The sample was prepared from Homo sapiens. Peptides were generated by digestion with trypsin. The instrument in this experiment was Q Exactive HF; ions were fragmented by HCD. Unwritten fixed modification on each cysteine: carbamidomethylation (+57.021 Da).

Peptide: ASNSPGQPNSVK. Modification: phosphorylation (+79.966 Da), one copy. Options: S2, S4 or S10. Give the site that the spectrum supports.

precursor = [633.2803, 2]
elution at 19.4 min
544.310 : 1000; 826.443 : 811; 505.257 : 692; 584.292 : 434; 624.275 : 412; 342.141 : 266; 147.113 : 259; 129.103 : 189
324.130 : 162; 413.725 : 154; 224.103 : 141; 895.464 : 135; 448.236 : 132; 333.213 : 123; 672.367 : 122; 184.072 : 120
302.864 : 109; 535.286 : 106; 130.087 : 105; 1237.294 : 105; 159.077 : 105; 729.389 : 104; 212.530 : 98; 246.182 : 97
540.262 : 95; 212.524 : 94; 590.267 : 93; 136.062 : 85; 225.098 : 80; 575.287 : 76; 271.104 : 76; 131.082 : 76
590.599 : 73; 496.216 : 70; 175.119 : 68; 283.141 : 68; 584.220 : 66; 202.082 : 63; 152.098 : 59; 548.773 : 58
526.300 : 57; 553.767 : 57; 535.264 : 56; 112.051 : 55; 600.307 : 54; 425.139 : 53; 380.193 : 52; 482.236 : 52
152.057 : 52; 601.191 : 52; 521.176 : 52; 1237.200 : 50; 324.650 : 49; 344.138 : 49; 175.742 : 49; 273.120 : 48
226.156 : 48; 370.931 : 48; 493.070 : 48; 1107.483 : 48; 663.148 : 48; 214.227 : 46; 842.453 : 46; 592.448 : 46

Looking at b2 at 159.077, b3 at 273.120 and y10 at 1107.483, the match is with S4, not with S2. Compatible with y8 2+ at 413.725, y5 at 544.310 and y8 at 826.443: S4. Not compatible: S10. The site turns out to be S4: ASNS[Phospho]PGQPNSVK.

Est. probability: 99%
Peaks accounted for: y1-H2O (129.103); y1-NH3 (130.087); a2 (131.082); y1 (147.113); b2 (159.077); internal-SN-H2O (184.072); internal-SN (202.082); y2 (246.182); b3 (273.120); internal-PGQ (283.141); y3 (333.213); b4-H3PO4 (342.141); internal-PGQP (380.193); y8 2+ (413.725); y9-H3PO4 2+ (448.236); b6-H3PO4 (496.216); y10-H3PO4 2+ (505.257); y5-H2O (526.300); y5 (544.310); y11-H3PO4 2+ (548.773); p-H3PO4 2+ (584.292); p-H2O 2+ (624.275); y6 (672.367); y7 (729.389); y8 (826.443); y9-H3PO4 (895.464); y10 (1107.483)